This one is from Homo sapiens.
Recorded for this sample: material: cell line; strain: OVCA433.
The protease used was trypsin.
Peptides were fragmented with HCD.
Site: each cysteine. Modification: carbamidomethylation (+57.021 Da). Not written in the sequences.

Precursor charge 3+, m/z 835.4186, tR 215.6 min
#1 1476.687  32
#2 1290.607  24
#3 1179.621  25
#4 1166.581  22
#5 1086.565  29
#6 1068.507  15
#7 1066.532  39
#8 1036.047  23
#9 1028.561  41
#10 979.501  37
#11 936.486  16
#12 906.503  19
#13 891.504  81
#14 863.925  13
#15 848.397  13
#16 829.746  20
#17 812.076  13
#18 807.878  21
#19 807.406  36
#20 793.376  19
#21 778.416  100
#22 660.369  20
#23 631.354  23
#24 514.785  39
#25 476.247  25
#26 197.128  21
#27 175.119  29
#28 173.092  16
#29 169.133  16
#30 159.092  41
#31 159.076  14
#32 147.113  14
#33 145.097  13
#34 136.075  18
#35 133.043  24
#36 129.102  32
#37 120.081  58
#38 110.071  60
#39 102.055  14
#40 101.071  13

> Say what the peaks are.
175.12 (y1), 631.35 (y5), 778.42 (y6), 891.50 (y7), 1028.56 (y8), 514.79 (y8++), 979.50 (y16++), 1036.05 (y17++), 1086.57 (y18++), 1166.58 (y19++), 173.09 (b2), 1290.61 (b12), 1476.69 (b13), 863.93 (b15++), 145.10 (a2), 829.75 (precursor-NH3+++), 101.07 (imm(Q)), 110.07 (imm(H)), 120.08 (imm(F)), 133.04 (imm(C(cam))), 159.09 (imm(W))

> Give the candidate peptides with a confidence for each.
  ATCTLSGNRDTLWHLFNTLQR	high
Further peaks fit a co-eluting peptide: TGEGFLCVFAINNTK/2 at m/z 835.91, with 147.11 (y1), 159.08 (b2), 476.25 (y4), 660.37 (y6), 906.50 (y8), 1066.53 (y9), 1179.62 (y10)